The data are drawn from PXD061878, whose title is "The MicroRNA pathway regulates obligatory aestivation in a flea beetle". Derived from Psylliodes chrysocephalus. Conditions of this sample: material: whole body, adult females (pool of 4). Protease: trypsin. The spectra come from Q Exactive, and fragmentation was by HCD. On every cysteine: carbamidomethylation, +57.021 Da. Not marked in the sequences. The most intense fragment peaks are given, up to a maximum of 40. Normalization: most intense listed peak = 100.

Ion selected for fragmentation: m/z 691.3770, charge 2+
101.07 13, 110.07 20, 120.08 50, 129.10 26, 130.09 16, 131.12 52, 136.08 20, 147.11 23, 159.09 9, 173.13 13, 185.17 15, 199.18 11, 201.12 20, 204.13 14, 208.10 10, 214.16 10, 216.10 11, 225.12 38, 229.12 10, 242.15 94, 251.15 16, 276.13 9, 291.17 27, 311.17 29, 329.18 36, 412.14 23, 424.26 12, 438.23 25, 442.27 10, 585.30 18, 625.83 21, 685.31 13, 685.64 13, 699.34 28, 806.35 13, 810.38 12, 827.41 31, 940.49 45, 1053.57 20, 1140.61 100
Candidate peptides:
1. IQSLLQNFFSGK 99%
Modifications: none
Formula: C64H100N16O18
Calculated monoisotopic mass: 1380.7402 Da
Precursor error: -0.5 ppm
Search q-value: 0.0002
Organism: Psylliodes chrysocephalus
Precursor neutral mass: 1380.739 Da
Peak labels:
101.07 13 [Q immonium], 110.07 20 [?], 120.08 50 [F immonium], 129.10 26 [y1-H2O], 130.09 16 [y1-NH3], 131.12 52 [?], 136.08 20 [?], 147.11 23 [y1], 159.09 9 [?], 173.13 13 [SL-CO internal], 185.17 15 [?], 199.18 11 [?], 201.12 20 [SL internal], 204.13 14 [y2], 208.10 10 [?], 214.16 10 [a2], 216.10 11 [QS internal], 225.12 38 [b2-NH3], 229.12 10 [?], 242.15 94 [b2], 251.15 16 [?], 276.13 9 [?], 291.17 27 [y3], 311.17 29 [b3-H2O], 329.18 36 [b3], 412.14 23 [?], 424.26 12 [b4-H2O], 438.23 25 [y4], 442.27 10 [b4], 585.30 18 [y5], 625.83 21 [y11-H2O(2+)], 685.31 13 [?], 685.64 13 [?], 699.34 28 [y6], 806.35 13 [?], 810.38 12 [y7-NH3], 827.41 31 [y7], 940.49 45 [y8], 1053.57 20 [y9], 1140.61 100 [y10]